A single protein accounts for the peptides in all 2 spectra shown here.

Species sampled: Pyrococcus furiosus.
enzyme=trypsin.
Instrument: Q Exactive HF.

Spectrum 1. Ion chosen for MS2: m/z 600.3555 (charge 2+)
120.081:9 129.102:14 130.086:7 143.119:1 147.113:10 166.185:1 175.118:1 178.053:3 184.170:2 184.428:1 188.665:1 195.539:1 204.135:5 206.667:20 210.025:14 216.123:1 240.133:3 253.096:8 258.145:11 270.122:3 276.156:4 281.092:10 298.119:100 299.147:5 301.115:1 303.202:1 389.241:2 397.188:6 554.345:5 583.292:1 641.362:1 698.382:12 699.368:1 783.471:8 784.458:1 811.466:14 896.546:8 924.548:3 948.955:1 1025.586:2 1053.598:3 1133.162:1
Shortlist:
* RLLEEGIIEK [99%]
Fragment annotation: 147.113 y1 | 276.156 y2 | 389.241 y3 | 641.362 b5 | 698.382 b6 | 811.466 b7 | 924.548 b8 | 1053.598 b9 | 129.102 y1-H2O | 130.086 y1-NH3 | 258.145 y2-H2O | 1025.586 y9-H2O | 783.471 a7

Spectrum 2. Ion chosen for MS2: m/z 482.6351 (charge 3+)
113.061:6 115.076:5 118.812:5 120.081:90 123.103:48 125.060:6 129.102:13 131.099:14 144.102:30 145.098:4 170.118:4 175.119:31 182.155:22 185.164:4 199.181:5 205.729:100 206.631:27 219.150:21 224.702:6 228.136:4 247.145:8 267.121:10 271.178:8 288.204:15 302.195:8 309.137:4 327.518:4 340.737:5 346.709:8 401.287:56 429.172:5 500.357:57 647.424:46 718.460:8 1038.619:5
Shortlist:
* KLNLGTTAFVLIR [99%]
Fragment annotation: 175.119 y1 | 288.204 y2 | 401.287 y3 | 500.357 y4 | 647.424 y5 | 718.460 y6 | 271.178 y2-NH3 | 219.150 internal FV-CO | 228.136 internal LN | 247.145 internal FV | 120.081 immonium F

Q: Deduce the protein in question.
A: Uncharacterized HTH-type transcriptional regulator PF0250 (PF0250, Q8U445).

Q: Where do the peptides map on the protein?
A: RLLEEGIIEK (44-53), KLNLGTTAFVLIR (62-74).

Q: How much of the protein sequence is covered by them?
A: Covered residues: 23/150 (15%).